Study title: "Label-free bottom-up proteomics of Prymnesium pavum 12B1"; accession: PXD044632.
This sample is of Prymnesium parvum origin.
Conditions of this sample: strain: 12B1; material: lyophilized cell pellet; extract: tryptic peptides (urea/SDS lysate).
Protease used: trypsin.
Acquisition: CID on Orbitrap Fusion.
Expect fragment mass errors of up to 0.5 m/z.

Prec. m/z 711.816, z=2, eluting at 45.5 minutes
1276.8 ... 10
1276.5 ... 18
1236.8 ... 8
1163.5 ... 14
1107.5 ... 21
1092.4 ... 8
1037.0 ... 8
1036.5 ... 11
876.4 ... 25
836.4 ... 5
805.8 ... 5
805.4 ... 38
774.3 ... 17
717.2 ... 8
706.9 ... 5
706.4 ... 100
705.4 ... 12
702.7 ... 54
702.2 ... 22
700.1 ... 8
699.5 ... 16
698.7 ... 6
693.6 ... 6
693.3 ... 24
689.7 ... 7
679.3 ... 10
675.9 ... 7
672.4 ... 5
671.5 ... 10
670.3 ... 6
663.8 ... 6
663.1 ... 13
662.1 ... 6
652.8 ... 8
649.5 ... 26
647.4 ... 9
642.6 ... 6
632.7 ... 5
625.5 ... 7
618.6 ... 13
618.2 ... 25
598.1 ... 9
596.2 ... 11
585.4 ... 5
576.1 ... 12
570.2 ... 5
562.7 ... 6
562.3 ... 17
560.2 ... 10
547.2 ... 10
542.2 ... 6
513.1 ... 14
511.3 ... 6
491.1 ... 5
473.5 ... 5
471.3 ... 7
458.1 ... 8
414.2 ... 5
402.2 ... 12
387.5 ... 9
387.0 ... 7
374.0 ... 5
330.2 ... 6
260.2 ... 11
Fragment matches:
y2 260.2
y4 402.2
y5 562.3
y6 649.5
y7 706.4
y8 805.4
y9 876.4
y10 1036.5
y11 1107.5
b4 387.0
b5 547.2
b6 618.2
b7 717.2
b8 774.3
b11 1092.4
b12 1163.5
b13 1276.5
p-H2O^2+ 702.7
Possible sequences:
  GEEAC[Carbamidomethyl]AVGSC[Carbamidomethyl]AALK	confident, 99%
Modifications: carbamidomethylation on C5 and carbamidomethylation on C10
Chemical formula: C56H95N17O22S2
Explained intensity: 52%
Backbone bonds with an ion: 11 of 13
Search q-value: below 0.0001
Protein match: 2-oxoisovalerate dehydrogenase subunit alpha (AB1Y20_008625, A0AB34IS27)
Residues: 120-133
Precursor neutral mass: 1421.617 Da